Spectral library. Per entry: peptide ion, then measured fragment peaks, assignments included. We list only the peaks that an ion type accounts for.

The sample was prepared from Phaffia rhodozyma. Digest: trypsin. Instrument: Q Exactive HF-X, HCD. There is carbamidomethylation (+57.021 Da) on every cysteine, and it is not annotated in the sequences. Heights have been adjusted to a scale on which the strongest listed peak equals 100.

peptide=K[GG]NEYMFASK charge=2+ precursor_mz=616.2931
120.0808 39 F immonium
129.1022 100 y1-H2O
130.0864 34 y1-NH3
136.0755 20 Y immonium
147.1127 73 y1
216.1343 23 y2-H2O
234.1445 92 y2
305.1813 78 y3
340.1614 24 b2-NH3
357.1890 18 b2
407.1562 16 internal NEY
452.2504 69 y4
583.2910 59 y5
746.3521 47 y6
875.3969 76 y7
989.4360 61 y8
P(correct): 99%

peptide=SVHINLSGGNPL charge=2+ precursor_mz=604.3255
110.0715 8 H immonium
229.1546 100 y2
258.1445 4 internal LSG
324.1662 20 b3
437.2513 12 b4
551.2926 7 b5
664.3762 8 b6
751.4072 7 b7
865.4496 6 b9
962.4677 7 b10-NH3
979.4954 21 b10
P(correct): 99%

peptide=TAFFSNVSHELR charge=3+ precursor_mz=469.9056
110.0715 12 H immonium
120.0809 100 F immonium
145.0971 73 a2
155.0814 20 b2-H2O
173.0919 35 b2
175.1186 19 y1
184.0732 23 internal SN-H2O
202.0822 10 internal SN
267.1490 26 internal FF-CO
271.1757 22 y2-NH3
288.2025 12 y2
295.1437 7 internal FF
544.7775 18 y9(2+)
554.3030 8 y4
618.3135 10 y10(2+)
641.3358 30 y5
740.4025 9 y6
854.4428 8 y7
941.4797 22 y8
P(correct): 99%

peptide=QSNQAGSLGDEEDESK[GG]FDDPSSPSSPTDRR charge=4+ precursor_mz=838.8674
166.1134 9 y2(2+)
175.1189 5 y1
198.0872 6 b2-H2O
216.0977 10 b2
243.1080 8 internal NQ
312.1296 6 b3-H2O
313.1134 7 b3-NH3
330.1406 17 b3
331.2198 10 y2
440.1877 6 b4-H2O
441.1719 21 b4-NH3
458.2348 11 y8(2+)
512.2090 14 b5-NH3
593.7941 100 y11(2+)
651.3004 10 y12(2+)
655.2775 6 b7-H2O
708.8196 7 y13(2+)
712.9852 5 y18(3+)
782.3545 18 y14(2+)
834.3645 6 precursor-H2O(4+)
834.6104 11 precursor-NH3(4+)
856.3602 15 y22(3+)
894.0559 6 y23(3+)
903.4247 8 y15(2+)
942.0693 7 y25(3+)
946.9371 10 y16(2+)
1011.4599 8 y17(2+)
1068.9706 8 y18(2+)
1069.4758 13 y18(2+) isotope
1186.5808 17 y11
1198.0098 8 y20(2+)
1255.5214 5 y21(2+)
1284.0416 20 y22(2+)
P(correct): 99%

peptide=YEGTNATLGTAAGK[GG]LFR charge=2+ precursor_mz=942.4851
136.0756 14 Y immonium
175.1188 14 y1
255.1090 3 internal GTN-H2O
265.1180 17 a2
269.1241 5 internal TNA-H2O
273.1192 5 internal GTN
287.1343 4 internal TNA
293.1128 21 b2
322.1869 11 y2
344.1561 6 internal GTNA
350.1341 8 b3
433.1708 5 b4-H2O
435.2707 12 y3
451.1817 5 b4
547.2130 4 b5-H2O
548.1965 6 b5-NH3
565.2250 3 b5
618.2516 5 b6-H2O
619.2341 6 b6-NH3
636.2618 7 b6
677.4093 3 y4
719.2988 7 b7-H2O
720.2891 5 b7-NH3
734.4298 22 y5
737.3077 3 b7
787.9232 3 y15-NH3(2+)
805.4666 22 y6
832.3830 5 b8-H2O
850.3941 3 b8
876.5043 23 y7
933.9773 6 precursor-NH3(2+)
977.5524 21 y8
1016.5654 6 y9-H2O
1034.5731 100 y9
1147.6575 45 y10
1230.6979 3 y11-H2O
1231.6969 3 y11-H2O isotope
1248.7047 46 y11
1319.7417 18 y12
1320.7446 18 y12 isotope
1433.7866 11 y13
1434.7887 12 y13 isotope
1591.8580 4 y15
1592.8545 6 y15 isotope
P(correct): 99%